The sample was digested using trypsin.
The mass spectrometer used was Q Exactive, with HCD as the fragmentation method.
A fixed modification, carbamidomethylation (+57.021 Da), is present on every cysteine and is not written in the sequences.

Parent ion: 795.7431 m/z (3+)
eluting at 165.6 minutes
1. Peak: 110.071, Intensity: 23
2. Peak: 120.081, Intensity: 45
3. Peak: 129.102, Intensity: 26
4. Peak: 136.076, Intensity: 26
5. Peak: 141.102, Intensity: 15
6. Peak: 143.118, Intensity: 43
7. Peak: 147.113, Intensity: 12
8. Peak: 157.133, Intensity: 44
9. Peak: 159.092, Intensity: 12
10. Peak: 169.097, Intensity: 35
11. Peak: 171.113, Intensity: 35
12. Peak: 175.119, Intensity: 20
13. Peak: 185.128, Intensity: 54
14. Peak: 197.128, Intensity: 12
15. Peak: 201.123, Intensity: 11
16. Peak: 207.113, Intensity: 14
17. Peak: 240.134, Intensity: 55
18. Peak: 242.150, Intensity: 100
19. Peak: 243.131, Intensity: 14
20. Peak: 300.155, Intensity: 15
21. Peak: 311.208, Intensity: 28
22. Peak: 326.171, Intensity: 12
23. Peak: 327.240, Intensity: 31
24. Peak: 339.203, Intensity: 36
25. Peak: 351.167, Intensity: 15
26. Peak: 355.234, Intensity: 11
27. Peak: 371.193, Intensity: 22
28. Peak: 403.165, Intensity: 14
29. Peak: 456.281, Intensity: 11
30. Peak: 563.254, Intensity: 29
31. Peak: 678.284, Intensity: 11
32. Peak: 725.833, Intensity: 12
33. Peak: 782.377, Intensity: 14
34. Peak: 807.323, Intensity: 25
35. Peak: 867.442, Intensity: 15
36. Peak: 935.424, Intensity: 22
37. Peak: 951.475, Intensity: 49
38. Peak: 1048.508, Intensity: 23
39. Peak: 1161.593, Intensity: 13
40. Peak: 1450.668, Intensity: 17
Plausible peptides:
1) LAGLEPAAVICEIIKEDGEMAR [secure, 99%]
Modifications: only the fixed ones
Elemental formula: C102H173N27O34S2
Monoisotopic mass: 2384.2080 Da
Mass error: -0.2 ppm
Interpreted peaks: 175.119: y1; 563.254: y5; 678.284: y6; 807.323: y7; 935.424: y8; 1048.508: y9; 1161.593: y10; 1450.668: y12; 725.833: y12++; 782.377: y13++; 951.475: y17++; 185.128: b2; 242.150: b3; 355.234: b4; 157.133: a2; 327.240: a4; 141.102: internal PA-CO; 143.118: internal GL-CO; 169.097: internal PA; 171.113: internal GL; 240.134: internal PAA; 300.155: internal GLE; 339.203: internal PAAV; 371.193: internal AGLE; 403.165: internal ICE